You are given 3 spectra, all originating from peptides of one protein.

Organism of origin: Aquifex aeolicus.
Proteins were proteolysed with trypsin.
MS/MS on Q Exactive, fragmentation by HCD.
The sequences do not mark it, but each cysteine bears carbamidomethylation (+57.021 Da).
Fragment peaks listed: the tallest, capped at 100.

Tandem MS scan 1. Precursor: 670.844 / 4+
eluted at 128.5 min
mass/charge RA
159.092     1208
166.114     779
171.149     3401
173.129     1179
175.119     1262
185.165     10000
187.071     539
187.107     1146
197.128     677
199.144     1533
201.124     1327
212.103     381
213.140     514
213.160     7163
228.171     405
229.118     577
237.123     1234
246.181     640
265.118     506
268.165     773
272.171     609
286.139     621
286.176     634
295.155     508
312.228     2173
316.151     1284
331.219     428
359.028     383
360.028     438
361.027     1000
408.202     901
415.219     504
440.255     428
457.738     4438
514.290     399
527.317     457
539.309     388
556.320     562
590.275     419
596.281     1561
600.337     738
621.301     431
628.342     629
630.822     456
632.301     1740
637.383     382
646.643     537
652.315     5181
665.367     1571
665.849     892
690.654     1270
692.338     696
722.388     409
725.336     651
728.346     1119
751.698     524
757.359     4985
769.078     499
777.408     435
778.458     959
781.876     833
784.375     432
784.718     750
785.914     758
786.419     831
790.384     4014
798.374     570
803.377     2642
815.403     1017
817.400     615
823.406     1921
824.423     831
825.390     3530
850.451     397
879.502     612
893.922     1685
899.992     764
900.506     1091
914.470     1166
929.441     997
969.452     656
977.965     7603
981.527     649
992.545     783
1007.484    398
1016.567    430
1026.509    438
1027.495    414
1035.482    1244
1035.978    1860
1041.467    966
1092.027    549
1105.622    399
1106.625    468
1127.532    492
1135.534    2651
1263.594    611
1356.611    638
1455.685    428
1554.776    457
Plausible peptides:
#1 VIVVSLDPAHSLADSFDVPEEERR (firm)
Fragment annotation: a2 at 185.17; y17^2 at 977.97; b2 at 213.16; y17^3 at 652.32; y20^3 at 757.36; y7^2 at 457.74; y21^3 at 790.38; y14^2 at 825.39; int. VV-CO at 171.15; y20^2 at 1135.53; b3 at 312.23; y22^3 at 823.41; y18^2 iso1 at 1035.98; y10^2 at 632.30; y15^2 at 893.92; y15^3 at 596.28; int. VV at 199.14; int. SL at 201.12; int. SLD at 316.15; y18^3 at 690.65; y1 at 175.12; y18^2 at 1035.48; int. SL-CO at 173.13; y7 at 914.47; int. VS at 187.11; y19^3 at 728.35; y6 at 815.40; y16^2 at 929.44; y6^2 at 408.20; y13^2 at 781.88; y2^2 at 166.11; int. VVS-H2O at 268.17; int. VP at 197.13; y17-NH3^2 at 969.45; y12^2 at 725.34; int. VVS at 286.18; y10 at 1263.59; int. LD at 229.12; y6-NH3 at 798.37; y19^2 at 1092.03; int. AD at 187.07; y4^2 at 295.16; int. VSLD at 415.22; y2 at 331.22

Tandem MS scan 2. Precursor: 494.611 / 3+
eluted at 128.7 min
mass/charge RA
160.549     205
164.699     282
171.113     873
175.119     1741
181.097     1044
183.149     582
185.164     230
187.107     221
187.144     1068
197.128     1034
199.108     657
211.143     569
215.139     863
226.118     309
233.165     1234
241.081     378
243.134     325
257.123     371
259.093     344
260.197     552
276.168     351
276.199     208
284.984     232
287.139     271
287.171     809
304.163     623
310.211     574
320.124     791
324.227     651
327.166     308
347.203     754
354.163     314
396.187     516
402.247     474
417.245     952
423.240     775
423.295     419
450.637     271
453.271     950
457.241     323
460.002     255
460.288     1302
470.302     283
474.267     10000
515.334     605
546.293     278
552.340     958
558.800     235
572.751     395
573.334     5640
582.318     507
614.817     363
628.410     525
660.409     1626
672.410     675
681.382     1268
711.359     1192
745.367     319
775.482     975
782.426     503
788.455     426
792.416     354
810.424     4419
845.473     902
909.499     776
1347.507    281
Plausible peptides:
#1 VPLLEEEVVGLER (firm)
Fragment annotation: y4 at 474.27; y5 at 573.33; b7 at 810.42; y1 at 175.12; b6 at 681.38; int. PLLEEE at 711.36; b2 at 197.13; b5 at 552.34; y3 at 417.25; int. PLLE at 453.27; int. GL at 171.11; int. LE-CO at 215.14; y5^2 at 287.17; b8 at 909.50; y6 at 672.41; int. PLL at 324.23; y2 at 304.16; int. PL-CO at 183.15; b3 at 310.21; int. PL at 211.14; a7 at 782.43; b4 at 423.30; int. EE-H2O at 241.08; b7-H2O at 792.42; int. EE at 259.09; int. LE at 243.13; y4-NH3 at 457.24; y2-NH3 at 287.14

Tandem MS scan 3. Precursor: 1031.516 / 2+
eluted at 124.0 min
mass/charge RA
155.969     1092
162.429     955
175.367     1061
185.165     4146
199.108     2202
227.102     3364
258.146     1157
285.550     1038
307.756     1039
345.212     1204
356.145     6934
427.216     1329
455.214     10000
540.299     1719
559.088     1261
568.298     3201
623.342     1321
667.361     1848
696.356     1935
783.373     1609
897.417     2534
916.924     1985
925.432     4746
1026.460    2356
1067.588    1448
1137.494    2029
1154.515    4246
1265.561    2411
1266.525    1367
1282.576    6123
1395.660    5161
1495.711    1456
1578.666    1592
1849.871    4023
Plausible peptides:
#1 VIPEEVIQQENCSFLEK (firm)
Fragment annotation: int. PEEV at 455.21; int. PEE at 356.15; y10 at 1282.58; y11 at 1395.66; y15^2 at 925.43; y9 at 1154.52; a2 at 185.17; y15 at 1849.87; int. PE at 227.10; b5 at 568.30; y7 at 897.42; y10-NH3 at 1265.56; y8 at 1026.46; int. PE-CO at 199.11; y9-NH3 at 1137.49; y15-NH3^2 at 916.92; int. PEEVIQ at 696.36; b6 at 667.36; y6 at 783.37; y5 at 623.34; y2-H2O at 258.15

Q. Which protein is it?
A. Putative arsenical pump-driving ATPase 1 (arsA1, O66908).

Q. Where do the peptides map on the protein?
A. VIVVSLDPAHSLADSFDVPEEERR (32-55), VIPEEVIQQENCSFLEK (251-267), VPLLEEEVVGLER (291-303).

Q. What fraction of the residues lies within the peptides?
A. The covered part amounts to 54 of 396 residues (14%).